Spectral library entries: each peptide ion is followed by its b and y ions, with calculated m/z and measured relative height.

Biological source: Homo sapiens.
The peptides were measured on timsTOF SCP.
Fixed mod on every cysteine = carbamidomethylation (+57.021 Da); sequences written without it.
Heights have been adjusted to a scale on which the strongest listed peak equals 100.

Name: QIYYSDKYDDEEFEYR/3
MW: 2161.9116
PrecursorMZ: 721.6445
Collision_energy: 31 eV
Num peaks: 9
242.1499 76 b_2
338.1823 92 y_2
467.2249 45 y_3
614.2933 44 y_4
743.3359 82 y_5
798.3284 100 y_12++
879.8601 96 y_13++
961.3918 85 y_14++
987.4054 9 y_7

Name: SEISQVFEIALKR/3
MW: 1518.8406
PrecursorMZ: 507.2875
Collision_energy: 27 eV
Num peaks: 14
217.0819 66 b_2
330.1660 60 b_3
416.2980 60 y_3
487.3351 55 y_4
488.3029 100 y_8++
545.2566 64 b_5
552.3322 46 y_9++
595.8482 71 y_10++
600.4191 68 y_5
652.3903 41 y_11++
716.9116 70 y_12++
729.4617 40 y_6
876.5302 6 y_7
975.5986 45 y_8

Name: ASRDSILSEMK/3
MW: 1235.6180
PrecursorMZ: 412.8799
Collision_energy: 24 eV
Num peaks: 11
278.1533 51 y_2
304.1596 100 y_5++
315.1775 63 b_3
407.1959 21 y_3
430.2045 61 b_4
494.2279 79 y_4
517.2365 95 b_5
583.2977 44 y_10++
607.3120 59 y_5
630.3206 62 b_6
743.4046 50 b_7

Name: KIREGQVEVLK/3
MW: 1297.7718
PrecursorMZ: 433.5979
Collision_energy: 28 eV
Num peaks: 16
260.1969 45 y_2
356.7086 81 b_6++
359.2653 53 y_3
398.2874 70 b_3
406.2429 66 b_7++
470.7642 95 b_8++
488.3079 68 y_4
520.2984 35 b_9++
529.3036 62 y_9++
576.8404 100 b_10++
584.3515 39 b_5
585.8457 64 y_10++
587.3763 47 y_5
712.4100 56 b_6
811.4785 72 b_7
940.5211 35 b_8

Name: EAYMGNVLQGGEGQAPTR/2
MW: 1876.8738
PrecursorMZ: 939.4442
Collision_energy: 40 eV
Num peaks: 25
364.1503 41 b_3
373.2194 60 y_3
444.2565 95 y_4
495.1908 42 b_4
552.2123 31 b_5
572.3151 23 y_5
629.3365 100 y_6
666.2552 53 b_6
758.3792 37 y_7
765.3236 77 b_7
815.4006 38 y_8
872.4221 70 y_9
878.4077 42 b_8
1000.4807 17 y_10
1006.4662 14 b_9
1063.4877 19 b_10
1113.5647 66 y_11
1212.6332 22 y_12
1249.5518 20 b_12
1306.5732 8 b_13
1326.6760 34 y_13
1383.6975 15 y_14
1434.6318 9 b_14
1505.6689 21 b_15
1514.7380 17 y_15

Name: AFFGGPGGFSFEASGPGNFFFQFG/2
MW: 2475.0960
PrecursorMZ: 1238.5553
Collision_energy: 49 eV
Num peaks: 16
351.1663 75 y_3
366.1812 77 b_3
423.2027 73 b_4
480.2242 88 b_5
498.2347 38 y_4
577.2769 38 b_6
645.3031 67 y_5
691.3198 48 b_8
792.3715 56 y_6
838.3882 52 b_9
906.4145 100 y_7
925.4203 56 b_10
1072.4886 62 b_11
1117.5101 48 y_10
1204.5422 73 y_11
1416.6219 32 b_15

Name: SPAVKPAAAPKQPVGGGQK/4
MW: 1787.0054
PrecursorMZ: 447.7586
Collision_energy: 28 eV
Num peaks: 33
256.1292 27 b_3
275.1714 15 y_2
321.6821 19 y_7++
326.1949 18 b_7++
332.1928 10 y_3
355.1976 14 b_4
361.7134 18 b_8++
389.2143 22 y_4
397.2320 19 b_9++
445.7584 13 b_10++
446.2358 100 y_5
449.7589 16 y_9++
483.2926 12 b_5
498.2853 11 y_10++
509.8058 19 b_11++
533.8038 18 y_11++
545.3042 36 y_6
569.3224 12 y_12++
573.8351 16 b_12++
580.3453 11 b_6
604.8409 16 y_13++
642.3569 75 y_7
651.3824 13 b_7
653.3673 16 y_14++
717.4148 16 y_15++
722.4196 8 b_8
770.4155 6 y_8
793.4567 11 b_9
890.5094 6 b_10
898.5105 13 y_9
995.5632 5 y_10
1018.6044 16 b_11
1137.6375 13 y_12

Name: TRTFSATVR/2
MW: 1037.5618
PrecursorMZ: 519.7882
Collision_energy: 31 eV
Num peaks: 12
258.1561 79 b_2
359.2037 61 b_3
375.2350 100 y_3
446.2722 69 y_4
506.2722 52 b_4
533.3042 69 y_5
593.3042 44 b_5
664.3413 83 b_6
680.3726 65 y_6
765.3890 57 b_7
781.4203 50 y_7
864.4574 44 b_8

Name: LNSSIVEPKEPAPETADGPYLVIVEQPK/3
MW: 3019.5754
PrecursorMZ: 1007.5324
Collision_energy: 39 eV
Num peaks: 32
228.1343 24 b_2
315.1663 34 b_3
372.2242 49 y_3
402.1983 29 b_4
501.2668 76 y_4
515.2824 56 b_5
593.3475 100 y_10++
597.8219 50 b_11++
600.3351 44 y_5
614.3508 42 b_6
621.8583 61 y_11++
633.3405 75 b_12++
681.8668 71 b_13++
713.4192 56 y_6
743.3934 49 b_7
746.3881 42 b_14++
796.9119 64 b_15++
812.4876 32 y_7
832.4305 39 b_16++
878.4618 77 y_16++
889.9440 43 b_17++
913.9803 62 y_17++
918.4547 46 b_18++
925.5717 31 y_8
966.9811 46 b_19++
1088.6350 50 y_9
1105.0548 61 b_21++
1139.6019 10 y_21++
1154.5890 9 b_22++
1185.6877 32 y_10
1353.7155 52 y_25++
1428.7733 15 y_13

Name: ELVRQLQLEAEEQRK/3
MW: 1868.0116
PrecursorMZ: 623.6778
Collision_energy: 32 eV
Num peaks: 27
280.6612 41 y_4++
345.1825 45 y_5++
370.2267 45 b_6++
380.7010 86 y_6++
431.2725 100 y_3
434.2560 61 b_7++
445.2223 44 y_7++
490.7980 30 b_8++
498.3035 15 b_4
501.7644 53 y_8++
555.3193 50 b_9++
560.3151 47 y_4
565.7936 12 y_9++
626.3621 34 b_5
655.3591 25 b_11++
689.3577 71 y_5
739.4461 44 b_6
760.3948 100 y_6
764.4155 39 y_12++
813.9497 44 y_13++
861.9603 46 b_14++
867.5047 74 b_7
889.4374 37 y_7
980.5887 27 b_8
1002.5214 57 y_8
1109.6313 47 b_9
1130.5801 9 y_9